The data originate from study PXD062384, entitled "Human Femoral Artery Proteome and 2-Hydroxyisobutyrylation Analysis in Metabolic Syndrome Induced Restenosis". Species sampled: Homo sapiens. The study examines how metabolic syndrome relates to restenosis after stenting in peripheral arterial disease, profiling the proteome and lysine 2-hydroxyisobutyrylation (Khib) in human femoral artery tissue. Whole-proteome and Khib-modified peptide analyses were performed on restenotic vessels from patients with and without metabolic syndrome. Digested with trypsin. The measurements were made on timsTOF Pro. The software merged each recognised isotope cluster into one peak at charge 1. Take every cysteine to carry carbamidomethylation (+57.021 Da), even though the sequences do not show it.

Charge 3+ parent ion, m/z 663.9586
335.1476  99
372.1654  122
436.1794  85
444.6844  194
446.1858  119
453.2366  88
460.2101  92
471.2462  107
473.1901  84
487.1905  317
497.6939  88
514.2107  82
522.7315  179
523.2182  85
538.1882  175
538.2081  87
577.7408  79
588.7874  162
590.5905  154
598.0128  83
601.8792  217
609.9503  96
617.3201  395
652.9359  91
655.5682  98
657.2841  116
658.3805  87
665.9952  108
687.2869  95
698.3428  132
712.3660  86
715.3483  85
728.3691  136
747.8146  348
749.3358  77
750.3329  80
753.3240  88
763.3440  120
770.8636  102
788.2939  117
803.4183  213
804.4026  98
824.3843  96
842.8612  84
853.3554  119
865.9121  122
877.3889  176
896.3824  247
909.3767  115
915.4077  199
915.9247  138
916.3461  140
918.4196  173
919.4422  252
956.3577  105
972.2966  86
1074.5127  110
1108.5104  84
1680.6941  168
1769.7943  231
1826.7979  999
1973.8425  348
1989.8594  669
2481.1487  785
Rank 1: YGDNNHSQGVN(+0.98)WFHWK (high, 90%)
Mods: deamidation on N11
Calculated monoisotopic mass: 1988.8554 Da
Precursor error: -0.7 ppm
Share of listed intensity explained: 32%
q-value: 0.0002
Protein match: Tenascin (TNC, P24821)
Position in protein: 2158-2173
Protein's organism: Homo sapiens
Neutral mass: 1988.854 Da
Peaks accounted for: 487.1905 b(9)²⁺, 617.3201 y(4), 687.2869 b(12)²⁺, 770.8636 y(12)²⁺, 788.2939 b(7), 916.3461 b(8), 918.4196 y(6), 956.3577 b(9)-NH3, 1074.5127 y(8), 1769.7943 y(14), 1826.7979 y(15), 1989.8594 precursor